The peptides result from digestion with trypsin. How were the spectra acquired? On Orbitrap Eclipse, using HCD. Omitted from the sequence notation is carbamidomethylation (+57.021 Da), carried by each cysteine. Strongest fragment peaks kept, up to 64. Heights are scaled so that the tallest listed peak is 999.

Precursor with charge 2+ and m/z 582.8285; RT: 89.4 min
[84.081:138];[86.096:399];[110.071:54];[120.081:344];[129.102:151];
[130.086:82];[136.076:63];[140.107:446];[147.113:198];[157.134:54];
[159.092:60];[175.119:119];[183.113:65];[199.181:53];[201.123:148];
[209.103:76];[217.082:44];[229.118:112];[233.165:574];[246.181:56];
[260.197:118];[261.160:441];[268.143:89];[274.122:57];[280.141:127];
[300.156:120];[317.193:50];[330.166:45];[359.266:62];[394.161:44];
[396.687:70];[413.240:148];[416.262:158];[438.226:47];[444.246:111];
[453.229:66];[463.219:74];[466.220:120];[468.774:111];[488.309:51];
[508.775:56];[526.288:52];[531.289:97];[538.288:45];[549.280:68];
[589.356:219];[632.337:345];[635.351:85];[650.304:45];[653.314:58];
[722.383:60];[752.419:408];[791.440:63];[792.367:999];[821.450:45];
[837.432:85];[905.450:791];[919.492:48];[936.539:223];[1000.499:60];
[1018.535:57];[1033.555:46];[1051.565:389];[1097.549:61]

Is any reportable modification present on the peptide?
Yes, the peptide is modified: propionylation on K3.

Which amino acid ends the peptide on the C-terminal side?
K (lysine).

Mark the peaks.
752.419 -> y6, 86.096 -> imm(L/I), 1051.565 -> y8, 936.539 -> y7, 589.356 -> y5, 147.113 -> y1, 129.102 -> y1-H2O, 413.240 -> b3, 201.123 -> a2, 84.081 -> imm(K-NH3), 280.141 -> b4-NH3^2+, 260.197 -> y2, 229.118 -> b2, 468.774 -> y7^2+, 130.086 -> y1-NH3, 463.219 -> internal DK[Propionyl]Y, 453.229 -> b7^2+, 136.076 -> imm(Y), 359.266 -> y3, 526.288 -> y8^2+, 488.309 -> y4, 1033.555 -> y8-H2O, 330.166 -> internal TEV, 394.161 -> internal YTE

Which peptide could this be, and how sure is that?
IDK[Propionyl]YTEVLK
Probability correct: 90%

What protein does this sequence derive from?
Large ribosomal subunit protein uL13 (RPL13A, P40429, Homo sapiens), residues 189 to 197.

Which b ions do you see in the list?
b2, b3 and b7.